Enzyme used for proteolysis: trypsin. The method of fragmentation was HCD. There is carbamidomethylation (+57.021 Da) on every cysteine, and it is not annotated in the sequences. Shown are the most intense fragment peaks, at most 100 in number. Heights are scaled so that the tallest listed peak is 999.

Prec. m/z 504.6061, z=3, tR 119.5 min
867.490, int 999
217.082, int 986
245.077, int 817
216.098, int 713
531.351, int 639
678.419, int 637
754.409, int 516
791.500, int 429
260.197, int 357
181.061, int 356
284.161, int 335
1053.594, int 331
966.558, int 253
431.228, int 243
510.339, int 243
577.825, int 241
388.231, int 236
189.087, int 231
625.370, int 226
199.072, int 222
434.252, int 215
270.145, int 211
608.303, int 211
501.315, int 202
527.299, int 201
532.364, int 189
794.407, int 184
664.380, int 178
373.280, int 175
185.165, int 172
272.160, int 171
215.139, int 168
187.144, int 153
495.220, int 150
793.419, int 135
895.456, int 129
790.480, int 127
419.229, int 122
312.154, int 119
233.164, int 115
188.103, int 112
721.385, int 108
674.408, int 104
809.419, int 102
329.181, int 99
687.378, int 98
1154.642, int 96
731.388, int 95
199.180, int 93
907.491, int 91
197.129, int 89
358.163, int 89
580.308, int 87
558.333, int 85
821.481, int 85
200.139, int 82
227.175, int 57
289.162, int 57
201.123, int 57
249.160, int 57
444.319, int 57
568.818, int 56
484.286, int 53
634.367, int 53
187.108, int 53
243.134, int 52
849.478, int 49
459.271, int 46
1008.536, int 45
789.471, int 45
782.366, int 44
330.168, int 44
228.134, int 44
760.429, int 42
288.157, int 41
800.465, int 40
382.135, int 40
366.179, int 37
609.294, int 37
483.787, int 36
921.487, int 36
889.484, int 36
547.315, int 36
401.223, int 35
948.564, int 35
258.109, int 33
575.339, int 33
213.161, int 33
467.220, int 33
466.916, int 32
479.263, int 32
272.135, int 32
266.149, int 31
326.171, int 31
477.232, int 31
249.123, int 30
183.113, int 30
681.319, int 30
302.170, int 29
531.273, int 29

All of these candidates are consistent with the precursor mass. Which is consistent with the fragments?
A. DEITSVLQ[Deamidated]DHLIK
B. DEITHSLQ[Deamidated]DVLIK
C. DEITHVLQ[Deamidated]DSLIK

Answer: A
b and y ions matched to peaks: 17 for A, 10 for B and 11 for C.

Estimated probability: 99%
Annotation: y3^2 187.144; a2 217.082; b2 245.077; y2 260.197; internal TSV-H2O 270.145; internal ITS-H2O 284.161; internal TSV 288.157; internal ITS 302.170; a3 330.168; b3 358.163; internal DHL 366.179; y3 373.280; internal Q[Deamidated]DH 382.135; y7^2 434.252; internal DHLI 479.263; y8^2 483.787; internal LQ[Deamidated]DH 495.220; y4 510.339; y9^2 527.299; y10-H2O^2 568.818; y10^2 577.825; y5 625.370; y11^2 634.367; y6 754.409; y7-H2O 849.478; y7 867.490; y8-H2O 948.564; y8 966.558; y9 1053.594; y10 1154.642
Probable co-eluting peptide: TNLFSALIK/2 at m/z 503.80, with b2 216.098; b3 329.181; y4 444.319; y5 531.351; y6 678.419; y7 791.500